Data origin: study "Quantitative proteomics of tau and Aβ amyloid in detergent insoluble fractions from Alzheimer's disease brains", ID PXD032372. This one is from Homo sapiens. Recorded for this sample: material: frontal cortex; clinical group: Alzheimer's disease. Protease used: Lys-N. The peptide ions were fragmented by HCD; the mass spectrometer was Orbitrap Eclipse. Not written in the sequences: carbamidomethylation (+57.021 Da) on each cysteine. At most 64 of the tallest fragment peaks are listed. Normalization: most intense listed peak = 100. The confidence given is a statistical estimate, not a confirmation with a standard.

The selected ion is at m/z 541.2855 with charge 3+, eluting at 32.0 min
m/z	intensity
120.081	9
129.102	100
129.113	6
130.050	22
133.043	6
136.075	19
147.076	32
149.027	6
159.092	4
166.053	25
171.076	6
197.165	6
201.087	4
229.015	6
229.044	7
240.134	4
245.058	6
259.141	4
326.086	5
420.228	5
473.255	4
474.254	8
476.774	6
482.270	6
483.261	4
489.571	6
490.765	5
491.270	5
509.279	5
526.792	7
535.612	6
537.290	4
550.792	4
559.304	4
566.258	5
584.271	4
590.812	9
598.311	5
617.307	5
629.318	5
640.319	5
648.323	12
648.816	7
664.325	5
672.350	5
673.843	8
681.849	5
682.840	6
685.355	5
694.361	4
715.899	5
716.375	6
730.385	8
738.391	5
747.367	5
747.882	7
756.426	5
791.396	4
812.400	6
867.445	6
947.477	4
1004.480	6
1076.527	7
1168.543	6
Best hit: KFIKDADEEKASLQ (near certain)
Mods: none
Elemental formula: C71H116N18O25
Calculated mass: 1620.8359 Da
Error: -0.8 ppm
Bonds covered: 6 of 13
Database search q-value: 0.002
Order taken from the database: K1-F2, K4-E8, K10-S12
Assigned peaks: 147.08 (y1 +Q) | 617.31 (y11 2+) | 673.84 (y12 2+ +I) | 947.48 (b8) | 1076.53 (b9 +E) | 681.85 (b12 2+ +KAS) | 738.39 (b13 2+ +L) | 130.05 (y1-NH3) | 259.14 (b2-NH3) | 535.61 (p-NH3 3+) | 120.08 (F immonium)